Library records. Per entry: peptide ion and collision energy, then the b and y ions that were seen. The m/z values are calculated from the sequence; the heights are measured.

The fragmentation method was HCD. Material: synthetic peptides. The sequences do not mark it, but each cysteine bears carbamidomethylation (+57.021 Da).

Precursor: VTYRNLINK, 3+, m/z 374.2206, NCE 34
- 147.113   671 y1
- 201.123   141 b2
- 261.156   999 y2
- 374.240   183 y3
- 379.238   27 y6++
- 460.769   236 y7++
- 487.324   18 y4
- 511.293   389 y8++
- 601.367   36 y5
- 634.331   85 b5
- 747.415   52 b6
- 757.468   71 y6
- 920.531   33 y7

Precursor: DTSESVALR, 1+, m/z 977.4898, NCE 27
- 175.119   305 y1
- 288.203   26 y2
- 304.114   18 b3
- 359.240   40 y3
- 433.157   26 b4
- 458.309   35 y4
- 520.189   56 b5
- 545.341   299 y5
- 619.257   63 b6
- 674.383   20 y6
- 690.294   96 b7
- 761.415   23 y7
- 803.378   19 b8
- 862.463   999 y8

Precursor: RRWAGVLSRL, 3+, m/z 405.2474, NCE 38
- 132.102   262 y1
- 157.108   158 b2++
- 285.667   26 b4++
- 288.203   34 y2
- 313.210   74 b2
- 314.177   193 b5++
- 363.712   289 b6++
- 375.235   999 y3
- 420.254   158 b7++
- 463.770   83 b8++
- 488.319   586 y4
- 587.388   151 y5
- 644.409   246 y6
- 715.446   108 y7
- 726.416   48 b6

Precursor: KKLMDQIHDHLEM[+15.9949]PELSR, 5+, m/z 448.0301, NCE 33
- 129.102   893 b2++
- 175.119   742 y1
- 257.197   49 b2
- 262.151   466 y2
- 301.169   173 y5++
- 308.678   20 b5++
- 370.281   32 b3
- 375.235   999 y3
- 416.217   93 b10+++
- 453.912   46 b11+++
- 496.926   285 b12+++
- 497.779   19 b8++
- 504.278   204 y4
- 540.931   29 y13+++
- 545.938   133 b13+++
- 555.292   101 b9++
- 601.330   393 y5
- 623.822   351 b10++
- 680.364   87 b11++
- 690.322   26 y11++
- 744.885   88 b12++

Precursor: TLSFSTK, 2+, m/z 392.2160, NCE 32
- 147.113   216 y1
- 215.139   189 b2
- 248.160   355 y2
- 302.171   10 b3
- 335.193   480 y3
- 482.261   146 y4
- 569.293   999 y5
- 682.377   114 y6

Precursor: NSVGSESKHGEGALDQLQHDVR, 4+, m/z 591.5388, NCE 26
- 175.119   19 y1
- 202.082   153 b2
- 263.640   12 y4++
- 274.187   191 y2
- 301.151   106 b3
- 327.670   8 y5++
- 358.172   10 b4
- 384.212   14 y6++
- 389.214   5 y3
- 448.241   49 y7++
- 505.754   15 y8++
- 525.594   31 y14+++
- 526.273   49 y4
- 532.913   7 b16+++
- 562.296   8 y9++
- 568.292   7 y15+++
- 570.608   15 b17+++
- 585.263   31 b12++
- 597.303   41 y16+++
- 626.326   30 y11++
- 640.317   27 y17+++
- 654.332   50 y5
- 669.328   101 y18+++
- 677.323   6 b14++
- 688.335   999 y19+++
- 690.847   11 y12++
- 697.323   111 b20+++
- 719.358   80 y13++
- 721.358   538 y20+++
- 734.837   38 b15++
- 750.368   89 y21+++
- 787.887   71 y14++
- 798.866   32 b16++
- 855.408   7 b17++
- 919.437   8 b18++
- 1010.501   10 y8

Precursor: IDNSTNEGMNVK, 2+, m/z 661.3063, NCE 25
- 147.113   144 y1
- 229.118   775 b2
- 343.161   405 b3
- 360.224   286 y3
- 547.251   442 y10++
- 548.286   590 y5
- 677.329   301 y6
- 791.372   561 y7
- 892.419   608 y8
- 979.451   524 y9
- 1093.494   839 y10
- 1208.521   999 y11

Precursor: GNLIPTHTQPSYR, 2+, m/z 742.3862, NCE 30
- 172.072   272 b2
- 175.119   34 y1
- 285.156   749 b3
- 398.240   53 b4
- 425.214   9 y3
- 444.720   79 y7++
- 495.244   34 y8++
- 522.267   96 y4
- 543.770   422 y9++
- 600.312   76 y10++
- 650.326   45 y5
- 656.854   11 y11++
- 751.373   85 y6
- 834.447   8 b8
- 888.432   55 y7
- 962.505   9 b9
- 989.480   46 y8
- 1086.533   999 y9
- 1199.617   34 y10

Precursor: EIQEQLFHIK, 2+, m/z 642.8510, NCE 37
- 147.113   583 y1
- 243.134   291 b2
- 260.197   406 y2
- 371.193   294 b3
- 397.256   999 y3
- 544.324   767 y4
- 628.294   144 b5
- 657.408   444 y5
- 785.467   356 y6
- 914.509   579 y7
- 1042.568   380 y8

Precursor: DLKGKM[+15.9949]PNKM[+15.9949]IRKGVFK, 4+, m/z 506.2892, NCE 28
- 147.113   156 y1
- 229.118   99 b2
- 294.181   44 y2
- 345.186   58 b6++
- 445.264   177 y11+++
- 494.276   75 y12+++
- 542.330   125 b5
- 555.981   689 y14+++
- 561.844   50 y9++
- 576.992   52 b15+++
- 598.680   999 y15+++
- 626.015   326 b16+++
- 667.392   230 y11++

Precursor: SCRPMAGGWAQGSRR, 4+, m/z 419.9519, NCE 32
- 175.119   312 y1
- 202.589   100 b3++
- 337.688   332 y6++
- 404.171   374 b3
- 430.728   193 y7++
- 459.239   284 y8++
- 477.246   390 y13+++
- 487.749   999 y9++
- 523.268   577 y10++
- 530.589   533 y14+++
- 588.788   151 y11++
- 603.332   65 y5
- 632.264   171 b5
- 637.315   283 y12++